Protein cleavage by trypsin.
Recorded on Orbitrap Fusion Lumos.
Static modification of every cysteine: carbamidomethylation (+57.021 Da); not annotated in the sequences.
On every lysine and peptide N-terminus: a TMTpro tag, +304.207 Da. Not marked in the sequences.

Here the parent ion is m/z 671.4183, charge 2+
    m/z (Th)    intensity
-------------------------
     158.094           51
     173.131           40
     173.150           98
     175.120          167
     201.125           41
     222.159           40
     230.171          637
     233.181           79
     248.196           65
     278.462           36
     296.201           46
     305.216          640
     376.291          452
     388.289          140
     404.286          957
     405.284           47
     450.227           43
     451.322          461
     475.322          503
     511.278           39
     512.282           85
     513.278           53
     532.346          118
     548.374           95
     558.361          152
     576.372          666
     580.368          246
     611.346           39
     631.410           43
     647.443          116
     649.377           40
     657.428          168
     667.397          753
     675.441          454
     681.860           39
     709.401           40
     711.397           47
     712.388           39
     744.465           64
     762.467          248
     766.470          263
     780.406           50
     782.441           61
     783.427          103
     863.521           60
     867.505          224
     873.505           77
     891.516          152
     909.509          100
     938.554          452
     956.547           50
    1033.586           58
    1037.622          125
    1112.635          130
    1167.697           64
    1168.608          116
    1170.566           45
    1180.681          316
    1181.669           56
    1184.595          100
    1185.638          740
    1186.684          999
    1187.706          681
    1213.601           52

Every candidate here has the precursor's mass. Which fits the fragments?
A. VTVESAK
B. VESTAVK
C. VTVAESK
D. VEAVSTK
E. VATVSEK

Option E.

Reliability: 99%
Ion assignments: 173.131: internal-TV-CO | 201.125: internal-TV | 305.216: intact tag | 376.291: a1 | 404.286: b1 | 451.322: y1 | 475.322: b2 | 548.374: a3 | 558.361: b3-H2O | 576.372: b3 | 580.368: y2 | 647.443: a4 | 657.428: b4-H2O | 667.397: y3 | 675.441: b4 | 744.465: b5-H2O | 762.467: b5 | 766.470: y4 | 863.521: a6 | 867.505: y5 | 873.505: b6-H2O | 891.516: b6 | 938.554: y6